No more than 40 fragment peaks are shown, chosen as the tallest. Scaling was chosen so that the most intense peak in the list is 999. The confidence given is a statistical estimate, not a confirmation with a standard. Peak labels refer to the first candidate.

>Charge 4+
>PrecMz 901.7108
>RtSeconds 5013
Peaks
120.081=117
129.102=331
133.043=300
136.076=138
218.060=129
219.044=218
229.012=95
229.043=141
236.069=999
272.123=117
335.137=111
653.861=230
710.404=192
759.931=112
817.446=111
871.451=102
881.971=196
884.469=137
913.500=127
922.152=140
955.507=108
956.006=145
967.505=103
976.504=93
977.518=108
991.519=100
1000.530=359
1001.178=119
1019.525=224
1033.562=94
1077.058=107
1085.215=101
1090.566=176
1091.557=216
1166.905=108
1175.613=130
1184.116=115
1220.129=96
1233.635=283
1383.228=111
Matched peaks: y2 236.069 | immonium C(cam) 133.043 | b22²⁺ 1233.635 | b12²⁺ 653.861 | b18²⁺ 1019.525 | b16²⁺ 881.971 | b13²⁺ 710.404 | b30³⁺ 1090.566 | b17²⁺+i 956.006 | b25³⁺ 922.152 | immonium Y 136.076 | b24³⁺ 884.469 | b11-H2O 1175.613 | y2-H2O 218.060 | int VGD 272.123 | immonium F 120.081 | b21²⁺ 1184.116 | b14²⁺ 759.931 | b15²⁺ 817.446 | y3 335.137 | b17²⁺ 955.507 | b8 871.451 | b26³⁺ 976.504
Possible identities: {"KLGIQTDDKGHIIVDEFQNTNVKGIYAVGDVC(+57.02)G": "good, 90%"}
Mods: carbamidomethylation on C32 | Monoisotopic mass: 3602.8039 Da | Error: +2.8 ppm | Backbone bonds with an ion: 15 of 32 | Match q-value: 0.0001 | Protein: Glutathione reductase, mitochondrial (GSR, P00390) | Residues: 346-378 | Measured neutral mass: 3602.814 Da

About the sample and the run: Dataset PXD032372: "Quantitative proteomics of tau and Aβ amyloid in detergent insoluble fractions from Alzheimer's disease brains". Species: Homo sapiens. Recorded for this sample: material: frontal cortex; clinical group: Alzheimer's disease. Cleavage enzyme: Lys-N. MS2 spectra: HCD, acquired on Orbitrap Eclipse.